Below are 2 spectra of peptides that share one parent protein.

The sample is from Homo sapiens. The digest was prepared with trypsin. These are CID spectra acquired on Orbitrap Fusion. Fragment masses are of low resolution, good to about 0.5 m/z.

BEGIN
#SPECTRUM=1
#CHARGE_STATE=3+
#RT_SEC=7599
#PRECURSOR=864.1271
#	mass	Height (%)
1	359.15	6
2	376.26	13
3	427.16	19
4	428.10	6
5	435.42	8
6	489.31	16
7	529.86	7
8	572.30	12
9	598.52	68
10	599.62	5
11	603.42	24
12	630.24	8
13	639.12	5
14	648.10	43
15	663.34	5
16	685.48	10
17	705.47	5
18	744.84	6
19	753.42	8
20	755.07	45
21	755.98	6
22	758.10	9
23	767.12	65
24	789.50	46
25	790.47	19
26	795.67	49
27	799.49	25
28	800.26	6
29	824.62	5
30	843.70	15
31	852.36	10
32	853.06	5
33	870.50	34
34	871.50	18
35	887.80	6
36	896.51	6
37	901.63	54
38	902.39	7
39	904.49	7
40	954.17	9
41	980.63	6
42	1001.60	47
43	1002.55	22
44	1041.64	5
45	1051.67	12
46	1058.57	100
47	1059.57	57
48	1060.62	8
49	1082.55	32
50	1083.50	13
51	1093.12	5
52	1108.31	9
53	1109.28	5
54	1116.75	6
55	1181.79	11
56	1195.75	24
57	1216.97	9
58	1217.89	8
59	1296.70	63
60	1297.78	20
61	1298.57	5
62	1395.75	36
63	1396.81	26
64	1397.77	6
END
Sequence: (tmt)-EVNLNAPDVDVHGPDWNLK(tmt) (near certain, 99%)
Peak identities: b1 at 359.15, y1 at 376.26, y2 at 489.31, y7++ at 529.86, b3 at 572.30, y8++ at 598.52, y3 at 603.42, y9++ at 648.10, b4 at 685.48, y10++ at 705.47, y11++ at 755.07, b12-H2O++ at 758.10, b12++ at 767.12, y4 at 789.50, y4 isotope at 790.47, b13++ at 795.67, b5 at 799.49, b14++ at 843.70, b6 at 870.50, b6 isotope at 871.50, y14++ at 896.51, b15++ at 901.63, y5 at 904.49, y6 at 1001.60, y6 isotope at 1002.55, y7-NH3 at 1041.64, b17++ at 1051.67, y7 at 1058.57, y7 isotope at 1059.57, b8 at 1082.55, b8 isotope at 1083.50, b18++ at 1108.31, y18++ at 1116.75, b9 at 1181.79, y8 at 1195.75, b10 at 1296.70, b10 isotope at 1297.78, b11 at 1395.75, b11 isotope at 1396.81

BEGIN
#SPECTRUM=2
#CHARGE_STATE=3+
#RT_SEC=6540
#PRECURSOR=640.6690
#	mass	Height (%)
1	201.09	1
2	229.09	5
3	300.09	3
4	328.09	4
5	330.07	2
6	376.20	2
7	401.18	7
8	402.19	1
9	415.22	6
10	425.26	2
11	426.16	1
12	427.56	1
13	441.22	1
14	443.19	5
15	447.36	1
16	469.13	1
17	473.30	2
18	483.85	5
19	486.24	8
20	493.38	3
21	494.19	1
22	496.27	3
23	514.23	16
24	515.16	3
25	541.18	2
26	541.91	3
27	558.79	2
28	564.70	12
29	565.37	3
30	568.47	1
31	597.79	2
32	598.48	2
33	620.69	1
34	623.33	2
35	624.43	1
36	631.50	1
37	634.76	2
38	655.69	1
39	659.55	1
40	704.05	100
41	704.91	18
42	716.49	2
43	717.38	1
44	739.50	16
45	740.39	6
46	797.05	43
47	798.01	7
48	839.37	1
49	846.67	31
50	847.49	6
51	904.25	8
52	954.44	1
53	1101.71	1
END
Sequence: IDVDAPDIDIHGPDAK(tmt) (near certain, 99%)
Peak identities: b2 at 229.09, a3 at 300.09, b3 at 328.09, a4 at 415.22, b4-H2O at 425.26, b4 at 443.19, y7++ at 483.85, a5 at 486.24, y12+++ at 493.38, b5-H2O at 496.27, b5 at 514.23, b5 isotope at 515.16, y8++ at 541.18, y14+++ at 564.70, y9++ at 597.79, prec-H2O+++ at 634.76, y11++ at 704.05, y12++ at 739.50, y13++ at 797.05, y14++ at 846.67, y15++ at 904.25, b9 at 954.44

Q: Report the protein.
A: Neuroblast differentiation-associated protein AHNAK (AHNAK, Q09666).